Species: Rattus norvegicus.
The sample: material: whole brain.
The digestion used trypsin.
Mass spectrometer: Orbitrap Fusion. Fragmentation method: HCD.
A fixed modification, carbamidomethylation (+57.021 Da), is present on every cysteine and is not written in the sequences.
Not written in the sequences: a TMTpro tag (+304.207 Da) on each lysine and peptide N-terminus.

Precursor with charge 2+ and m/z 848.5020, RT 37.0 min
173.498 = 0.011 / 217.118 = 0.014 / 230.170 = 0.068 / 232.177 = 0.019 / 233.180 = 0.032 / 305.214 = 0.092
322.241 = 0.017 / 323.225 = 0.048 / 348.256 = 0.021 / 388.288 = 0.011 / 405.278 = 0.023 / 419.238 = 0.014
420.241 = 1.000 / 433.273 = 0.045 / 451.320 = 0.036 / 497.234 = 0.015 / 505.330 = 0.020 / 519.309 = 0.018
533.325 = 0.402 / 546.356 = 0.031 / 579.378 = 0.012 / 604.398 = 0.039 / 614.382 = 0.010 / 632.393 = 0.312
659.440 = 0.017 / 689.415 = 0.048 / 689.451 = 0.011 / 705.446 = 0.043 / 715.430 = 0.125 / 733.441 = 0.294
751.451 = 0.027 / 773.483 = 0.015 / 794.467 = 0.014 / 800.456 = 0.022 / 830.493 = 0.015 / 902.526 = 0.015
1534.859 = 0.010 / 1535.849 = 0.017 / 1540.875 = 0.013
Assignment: QLLNESQQK
How sure: fairly high
Other contenders: none
Elemental formula: C61[13C]14H128N16[15N]4O23 | Calculated monoisotopic mass: 1694.9812 Da | Precursor error: +4.8 ppm | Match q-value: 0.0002 | Observed mass: 1694.989 Da | Residues whose order the peaks leave open: S6-Q7
Fragment annotation: whole tag at 305.214, b1 at 433.273, y1 at 451.320, b2 at 546.356, a1 at 405.278, b3 at 659.440, b4 at 773.483, b5 at 902.526, y4 at 794.467, y2 at 579.378